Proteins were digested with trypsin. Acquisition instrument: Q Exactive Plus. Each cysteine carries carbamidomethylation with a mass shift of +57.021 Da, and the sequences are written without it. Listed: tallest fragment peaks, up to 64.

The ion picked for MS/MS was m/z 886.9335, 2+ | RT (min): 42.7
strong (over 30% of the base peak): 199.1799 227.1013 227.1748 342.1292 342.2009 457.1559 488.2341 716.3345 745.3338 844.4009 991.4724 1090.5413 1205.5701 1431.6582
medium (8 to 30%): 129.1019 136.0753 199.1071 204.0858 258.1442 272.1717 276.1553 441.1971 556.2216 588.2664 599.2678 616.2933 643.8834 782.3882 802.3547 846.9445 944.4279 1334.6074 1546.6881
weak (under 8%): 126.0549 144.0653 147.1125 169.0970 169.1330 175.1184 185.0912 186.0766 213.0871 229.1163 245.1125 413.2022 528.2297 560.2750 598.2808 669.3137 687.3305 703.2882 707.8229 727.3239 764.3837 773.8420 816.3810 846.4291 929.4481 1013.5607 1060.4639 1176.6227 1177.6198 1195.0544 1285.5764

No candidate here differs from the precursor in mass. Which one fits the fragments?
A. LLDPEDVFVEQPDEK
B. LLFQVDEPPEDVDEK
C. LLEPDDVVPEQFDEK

A, which is LLDPEDVFVEQPDEK. Compare the matched b and y ions: 18 for A, 5 for B and 9 for C.

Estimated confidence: 0.99
Labelled peaks: y1 at 147.11, y2 at 276.16, y4 at 488.23, y5 at 616.29, y6 at 745.33, y7 at 844.40, y8 at 991.47, y9 at 1090.54, y10 at 1205.57, y11 at 1334.61, y12 at 1431.66, y12^2 at 716.33, y13 at 1546.69, y13^2 at 773.84, b2 at 227.17, b3 at 342.20, b7 at 782.39, b8 at 929.45, y1-18 at 129.10, y2-18 at 258.14, y5-18 at 598.28, y5-17 at 599.27, y6-18 at 727.32, y12-17^2 at 707.82, b7-18 at 764.38, a2 at 199.18, int DP-28 at 185.09, int PE-28 at 199.11, int DP at 213.09, int PE at 227.10, int LD at 229.12, int DPE at 342.13, int PEDV at 441.20, int DPED at 457.16, int PEDVF at 588.27, int PEDVFV at 687.33